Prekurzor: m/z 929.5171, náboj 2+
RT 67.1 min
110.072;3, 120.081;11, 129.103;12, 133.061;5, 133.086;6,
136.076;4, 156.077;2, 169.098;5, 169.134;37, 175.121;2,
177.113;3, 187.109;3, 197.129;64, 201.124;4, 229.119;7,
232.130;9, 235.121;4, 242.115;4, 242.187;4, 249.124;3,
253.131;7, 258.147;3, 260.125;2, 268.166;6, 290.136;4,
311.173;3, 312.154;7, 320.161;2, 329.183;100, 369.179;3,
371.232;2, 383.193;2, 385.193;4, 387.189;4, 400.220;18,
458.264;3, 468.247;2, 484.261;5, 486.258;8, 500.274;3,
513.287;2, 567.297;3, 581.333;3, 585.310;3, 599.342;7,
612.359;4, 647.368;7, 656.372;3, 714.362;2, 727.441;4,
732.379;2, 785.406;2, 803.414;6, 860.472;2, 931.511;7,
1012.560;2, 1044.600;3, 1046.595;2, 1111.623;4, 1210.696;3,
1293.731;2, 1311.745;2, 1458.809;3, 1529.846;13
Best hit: VETGVLKPGMVVTFAPVN (firm, 99%)
Chemical formula: C85H140N20O24S
Theoretical neutral mass: 1857.0070 Da
Precursor error: +6.8 ppm
Share of listed intensity explained: 80%
Cleavages seen: 13 of 17
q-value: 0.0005
Stretches of unproven order: V1-E2, T3-G4, P8-M10
Assignments: 120.081: F immonium; 133.061: y1+; 169.098: internal AP; 169.134: internal PV-CO; 197.129: internal PV; 201.124: a2+; 229.119: b2+; 232.130: y2+; 242.187: internal LK; 249.124: internal TF; 258.147: internal TGV; 268.166: internal APV; 311.173: y3-H2O+; 312.154: b3-H2O+; 320.161: internal TFA; 329.183: y3+; 369.179: b4-H2O+; 371.232: internal TGVL; 383.193: y4-NH3+; 385.193: internal PGMV; 387.189: b4+; 400.220: y4+; 458.264: a5+; 468.247: b5-H2O+; 484.261: internal PGMVV; 486.258: b5+; 581.333: b6-H2O+; 585.310: internal PGMVVT; 599.342: b6+; 647.368: b13-H2O++; 656.372: b13++; 727.441: b7+; 1012.560: b10+; 1111.623: b11+; 1210.696: b12+; 1293.731: b13-H2O+; 1311.745: b13+; 1458.809: b14+; 1529.846: b15+

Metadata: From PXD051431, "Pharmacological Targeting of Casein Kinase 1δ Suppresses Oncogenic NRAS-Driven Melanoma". Taxon: Homo sapiens. Cleaved with trypsin. The fragmentation method was HCD, and the measurements were made on Q Exactive.